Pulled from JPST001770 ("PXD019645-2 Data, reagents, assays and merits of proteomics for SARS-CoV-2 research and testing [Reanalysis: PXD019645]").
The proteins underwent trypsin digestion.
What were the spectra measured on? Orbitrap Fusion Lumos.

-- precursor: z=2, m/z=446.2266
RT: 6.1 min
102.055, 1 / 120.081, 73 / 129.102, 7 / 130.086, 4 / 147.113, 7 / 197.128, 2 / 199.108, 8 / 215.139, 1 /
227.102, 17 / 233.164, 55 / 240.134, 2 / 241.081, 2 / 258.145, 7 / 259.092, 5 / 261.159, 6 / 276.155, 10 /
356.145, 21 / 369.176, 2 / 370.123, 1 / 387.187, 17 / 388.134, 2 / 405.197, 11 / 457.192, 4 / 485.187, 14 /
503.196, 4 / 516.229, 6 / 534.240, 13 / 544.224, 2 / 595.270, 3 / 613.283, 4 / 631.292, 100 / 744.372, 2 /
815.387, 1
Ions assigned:
147.11,y1
276.16,y2
405.20,y3
534.24,y4
631.29,y5
744.37,y6
261.16,b2
129.10,y1-H2O
130.09,y1-NH3
258.15,y2-H2O
387.19,y3-H2O
516.23,y4-H2O
613.28,y5-H2O
233.16,a2
199.11,int(PE-CO)
227.10,int(PE)
241.08,int(EE-H2O)
259.09,int(EE)
356.15,int(PEE)
370.12,int(EEE-H2O)
388.13,int(EEE)
485.19,int(PEEE)
102.06,Imm-E
120.08,Imm-F
Peptide call: FLPEEEK (confidence 0.75) or FIPEEEK (confidence 0.20)
Leucine and isoleucine cannot be told apart here.